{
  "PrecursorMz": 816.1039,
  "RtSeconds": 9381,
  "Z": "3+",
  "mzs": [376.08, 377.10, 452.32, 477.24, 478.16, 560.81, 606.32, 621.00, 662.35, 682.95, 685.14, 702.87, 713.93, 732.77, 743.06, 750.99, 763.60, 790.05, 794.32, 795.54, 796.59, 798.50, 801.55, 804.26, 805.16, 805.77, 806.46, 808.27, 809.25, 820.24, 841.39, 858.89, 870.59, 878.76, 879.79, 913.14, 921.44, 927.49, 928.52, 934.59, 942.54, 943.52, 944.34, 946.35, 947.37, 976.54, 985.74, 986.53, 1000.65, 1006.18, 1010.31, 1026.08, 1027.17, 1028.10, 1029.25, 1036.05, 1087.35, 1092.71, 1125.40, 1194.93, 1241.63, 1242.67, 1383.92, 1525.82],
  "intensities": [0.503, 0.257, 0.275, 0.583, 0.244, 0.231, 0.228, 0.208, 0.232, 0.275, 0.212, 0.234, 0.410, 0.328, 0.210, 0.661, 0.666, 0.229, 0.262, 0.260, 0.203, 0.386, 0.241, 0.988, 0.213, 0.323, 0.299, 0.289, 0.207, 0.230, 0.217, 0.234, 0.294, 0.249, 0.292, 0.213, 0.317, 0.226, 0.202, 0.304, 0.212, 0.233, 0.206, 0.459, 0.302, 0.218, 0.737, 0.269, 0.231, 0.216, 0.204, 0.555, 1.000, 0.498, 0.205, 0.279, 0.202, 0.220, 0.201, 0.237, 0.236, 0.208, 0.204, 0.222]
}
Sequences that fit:
1) ASAFALQEQPVVNAVIDDTTK(tmt) (99%)
Elemental formula: C105[13C]4H177N26[15N]O36; Monoisotopic mass: 2445.2954 Da; Error: -2.3 ppm; Bond coverage: 10 of 20; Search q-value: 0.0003; Precursor neutral mass: 2445.290 Da; Order taken from the database: A1-L6, E8-Q9, N13-A14, D17-T19
Annotation: 985.74 [b19^2], 763.60 [b15^2], 750.99 [y12^2], 477.24 [y2], 376.08 [y1], 946.35 [b9], 713.93 [b14^2], 921.44 [y6], 934.59 [y15-H2O^2 or b18^2], 947.37 [b9 13C], 879.79 [y14^2], 808.27 [y5], 1036.05 [b20^2 or y17^2], 478.16 [y2 13C], 1241.63 [b12], 702.87 [y11^2], 943.52 [y15^2], 1525.82 [b15], 976.54 [b19-H2O^2], 1242.67 [b12 13C]

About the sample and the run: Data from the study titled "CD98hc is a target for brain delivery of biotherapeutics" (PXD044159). The biological source of the sample is Homo sapiens. Digestion was done with trypsin. Note that the data were acquired on Orbitrap Fusion with CID fragmentation. MS2 resolution: low (0.5 m/z tolerance).